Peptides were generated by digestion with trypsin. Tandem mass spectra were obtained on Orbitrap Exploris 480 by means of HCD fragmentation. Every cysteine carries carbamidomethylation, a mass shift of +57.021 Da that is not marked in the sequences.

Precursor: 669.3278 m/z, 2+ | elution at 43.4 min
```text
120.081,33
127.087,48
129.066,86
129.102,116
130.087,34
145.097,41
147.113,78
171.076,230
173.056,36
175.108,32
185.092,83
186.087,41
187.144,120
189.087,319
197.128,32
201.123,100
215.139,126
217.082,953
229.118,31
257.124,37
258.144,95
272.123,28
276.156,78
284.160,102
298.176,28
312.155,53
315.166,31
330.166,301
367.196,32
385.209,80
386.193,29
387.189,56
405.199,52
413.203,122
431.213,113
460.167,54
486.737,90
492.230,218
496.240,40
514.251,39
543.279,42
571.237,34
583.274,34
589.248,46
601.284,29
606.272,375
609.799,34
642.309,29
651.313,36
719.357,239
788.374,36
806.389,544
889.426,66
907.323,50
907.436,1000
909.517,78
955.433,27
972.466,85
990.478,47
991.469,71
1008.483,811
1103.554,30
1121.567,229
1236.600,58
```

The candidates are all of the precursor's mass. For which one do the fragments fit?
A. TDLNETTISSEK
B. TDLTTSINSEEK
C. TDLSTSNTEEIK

TDLTTSINSEEK, choice B.

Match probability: 0.99
Marked peaks:
- y1-H2O, 129.102
- y1-NH3, 130.087
- y1, 147.113
- int. LT-CO, 187.144
- a2, 189.087
- int. LT-H2O, 197.128
- int. SI, 201.123
- int. LT, 215.139
- b2, 217.082
- int. DL, 229.118
- y2-H2O, 258.144
- y2, 276.156
- b3-H2O, 312.155
- int. SIN, 315.166
- b3, 330.166
- y3-H2O, 387.189
- y3, 405.199
- b4-H2O, 413.203
- b4, 431.213
- int. NSEE, 460.167
- y4, 492.230
- b5-H2O, 514.251
- y5-NH3, 589.248
- b6-H2O, 601.284
- y5, 606.272
- y11-H2O^2, 609.799
- y6, 719.357
- y7-H2O, 788.374
- y7, 806.389
- y8-H2O, 889.426
- y8, 907.436
- y9-H2O, 990.478
- y9, 1008.483
- y10-H2O, 1103.554
- y10, 1121.567
- y11, 1236.600